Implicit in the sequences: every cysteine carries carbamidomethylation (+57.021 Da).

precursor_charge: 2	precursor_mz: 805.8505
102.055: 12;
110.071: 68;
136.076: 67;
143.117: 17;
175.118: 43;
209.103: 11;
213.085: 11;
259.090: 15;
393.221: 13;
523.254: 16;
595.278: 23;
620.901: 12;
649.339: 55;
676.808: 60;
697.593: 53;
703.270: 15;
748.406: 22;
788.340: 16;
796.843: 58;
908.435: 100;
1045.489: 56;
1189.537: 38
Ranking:
- EEYGSHCVQQFAR: very high, 99%
Calculated mass: 1609.6943 Da
Matched intensity: 84%
Bonds covered: 8 of 12
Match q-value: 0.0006
Measured neutral mass: 1609.686 Da
What each peak is: y(1) (175.12), y(3) (393.22), y(5) (649.34), y(6) (748.41), y(7) (908.44), y(8) (1045.49), y(8) 2+ (523.25), y(10) (1189.54), y(10) 2+ (595.28), y(11) 2+ (676.81), b(2) (259.09), b(6) (703.27), a(1) (102.06), p-H2O 2+ (796.84), imm(H) (110.07), imm(Y) (136.08)

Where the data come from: Digest: trypsin. The fragmentation method was HCD, and the measurements were made on Q Exactive.